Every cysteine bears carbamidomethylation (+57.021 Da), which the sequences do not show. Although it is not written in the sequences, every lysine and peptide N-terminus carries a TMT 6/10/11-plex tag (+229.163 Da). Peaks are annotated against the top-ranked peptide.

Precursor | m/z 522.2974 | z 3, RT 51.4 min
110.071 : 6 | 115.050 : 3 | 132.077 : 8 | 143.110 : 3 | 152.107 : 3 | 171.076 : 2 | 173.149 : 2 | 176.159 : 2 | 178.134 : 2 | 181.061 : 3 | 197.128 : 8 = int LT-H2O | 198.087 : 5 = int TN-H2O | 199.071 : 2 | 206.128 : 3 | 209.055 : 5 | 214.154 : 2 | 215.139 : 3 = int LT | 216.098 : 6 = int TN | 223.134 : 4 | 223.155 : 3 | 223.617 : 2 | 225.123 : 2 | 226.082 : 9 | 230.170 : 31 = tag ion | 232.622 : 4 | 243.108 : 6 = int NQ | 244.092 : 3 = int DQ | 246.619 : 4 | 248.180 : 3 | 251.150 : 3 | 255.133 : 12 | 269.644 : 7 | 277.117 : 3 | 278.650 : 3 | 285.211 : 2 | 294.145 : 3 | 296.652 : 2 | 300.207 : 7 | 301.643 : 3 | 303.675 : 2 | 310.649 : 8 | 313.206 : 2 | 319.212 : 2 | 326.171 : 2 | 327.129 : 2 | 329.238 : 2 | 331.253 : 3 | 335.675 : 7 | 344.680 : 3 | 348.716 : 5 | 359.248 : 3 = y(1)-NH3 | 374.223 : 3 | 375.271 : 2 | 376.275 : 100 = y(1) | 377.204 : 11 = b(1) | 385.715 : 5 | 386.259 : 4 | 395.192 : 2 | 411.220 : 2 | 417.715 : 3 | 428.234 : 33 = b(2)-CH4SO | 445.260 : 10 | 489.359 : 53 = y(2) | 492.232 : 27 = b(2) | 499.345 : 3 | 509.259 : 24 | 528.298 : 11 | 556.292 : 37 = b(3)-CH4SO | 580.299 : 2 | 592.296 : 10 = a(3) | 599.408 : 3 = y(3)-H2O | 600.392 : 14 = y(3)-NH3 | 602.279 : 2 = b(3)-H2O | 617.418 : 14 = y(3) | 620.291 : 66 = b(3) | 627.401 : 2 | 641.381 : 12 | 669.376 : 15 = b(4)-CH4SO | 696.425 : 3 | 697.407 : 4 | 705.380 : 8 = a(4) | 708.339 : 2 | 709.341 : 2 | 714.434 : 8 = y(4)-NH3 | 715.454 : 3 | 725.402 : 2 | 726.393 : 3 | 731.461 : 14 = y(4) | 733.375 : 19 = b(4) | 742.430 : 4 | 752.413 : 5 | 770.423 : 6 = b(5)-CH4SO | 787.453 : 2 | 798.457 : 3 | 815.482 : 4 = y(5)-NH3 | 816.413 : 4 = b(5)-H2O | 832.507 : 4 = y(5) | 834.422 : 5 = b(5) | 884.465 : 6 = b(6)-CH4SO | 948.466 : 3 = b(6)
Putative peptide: M(ox)DQLTNQLK
Conf.: 99%
Formula: C61[13C]8H119N15[15N]2O21S | Mass error: +0.5 ppm | Bond coverage: 8 of 8 | Organism: Drosophila melanogaster | Residues the ladder does not order: none

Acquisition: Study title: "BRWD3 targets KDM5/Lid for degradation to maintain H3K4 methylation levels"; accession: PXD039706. The origin of the sample is Drosophila melanogaster. Enzymatic digestion was performed using trypsin. The mass spectrometer used was Orbitrap Fusion, with HCD as the fragmentation method.